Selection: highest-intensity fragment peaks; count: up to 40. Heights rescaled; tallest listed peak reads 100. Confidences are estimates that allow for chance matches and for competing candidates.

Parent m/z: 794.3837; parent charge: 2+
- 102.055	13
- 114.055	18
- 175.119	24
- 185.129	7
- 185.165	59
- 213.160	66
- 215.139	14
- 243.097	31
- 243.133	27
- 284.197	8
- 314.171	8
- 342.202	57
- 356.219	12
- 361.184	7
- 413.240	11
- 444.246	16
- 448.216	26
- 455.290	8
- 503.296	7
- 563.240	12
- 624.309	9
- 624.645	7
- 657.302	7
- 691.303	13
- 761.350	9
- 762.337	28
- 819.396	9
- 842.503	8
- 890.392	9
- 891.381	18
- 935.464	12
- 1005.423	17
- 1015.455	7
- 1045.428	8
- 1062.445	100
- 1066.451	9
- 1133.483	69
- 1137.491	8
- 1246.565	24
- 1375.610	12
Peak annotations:
* 175.119 = y1
* 361.184 = y3
* 448.216 = y4
* 563.240 = y5
* 691.303 = y6
* 762.337 = y7
* 891.381 = y8
* 1005.423 = y9
* 1062.445 = y10
* 1133.483 = y11
* 1246.565 = y12
* 1375.610 = y13
* 213.160 = b2
* 342.202 = b3
* 455.290 = b4
* 1045.428 = y10-NH3
* 185.165 = a2
* 185.129 = internal-LA
* 215.139 = internal-LE-CO
* 243.133 = internal-LE
* 314.171 = internal-ELA
* 356.219 = internal-LEL
* 102.055 = E immonium
Candidates, best first:
  VLELAGNEAQN(+0.98)SGER | firm, 98%
Modified residues: deamidation on N11
Precursor mass error: -0.5 ppm
Intensity explained: 77%
Protein match: Histone H2A-Bbd type 2/3 (H2AB2, P0C5Z0)
Taxon: Homo sapiens
Residues whose order the peaks leave open: V1-L2, G13-E14

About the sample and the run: This sample is of Homo sapiens origin. Recorded for this sample: material: ejaculated spermatozoa. Digestion enzyme: trypsin. The experiment used HCD for fragmentation.